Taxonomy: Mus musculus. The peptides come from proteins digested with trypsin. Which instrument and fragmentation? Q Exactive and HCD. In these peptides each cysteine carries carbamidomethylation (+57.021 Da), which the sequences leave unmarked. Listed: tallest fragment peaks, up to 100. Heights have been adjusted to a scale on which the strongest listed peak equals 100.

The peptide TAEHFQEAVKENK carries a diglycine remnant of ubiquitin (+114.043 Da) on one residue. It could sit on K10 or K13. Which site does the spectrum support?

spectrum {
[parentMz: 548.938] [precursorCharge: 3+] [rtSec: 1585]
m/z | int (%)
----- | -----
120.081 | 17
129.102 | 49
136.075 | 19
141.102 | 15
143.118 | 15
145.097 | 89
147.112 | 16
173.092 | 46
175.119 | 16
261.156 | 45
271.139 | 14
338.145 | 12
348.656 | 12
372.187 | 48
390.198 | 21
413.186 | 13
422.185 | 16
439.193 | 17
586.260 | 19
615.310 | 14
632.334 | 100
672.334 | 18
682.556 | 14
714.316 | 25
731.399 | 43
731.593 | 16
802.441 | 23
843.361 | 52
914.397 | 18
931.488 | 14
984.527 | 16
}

Take y1 at 147.112 and y3 at 390.198: this evidence fits K10 and not K13. The site is K10: TAEHFQEAVK[GG]ENK.

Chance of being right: 0.99
Assigned peaks: immonium F = 120.081; y1-H2O = 129.102; a2 = 145.097; y1 = 147.112; b2 = 173.092; y2 = 261.156; int(AEH) = 338.145; b6-H2O 2+ = 348.656; y3-H2O = 372.187; y3 = 390.198; b7 2+ = 422.185; b4 = 439.193; b5 = 586.260; y4-NH3 = 615.310; y4 = 632.334; y10 2+ = 672.334; b6 = 714.316; y5 = 731.399; y6 = 802.441; b7 = 843.361; b8 = 914.397; y7 = 931.488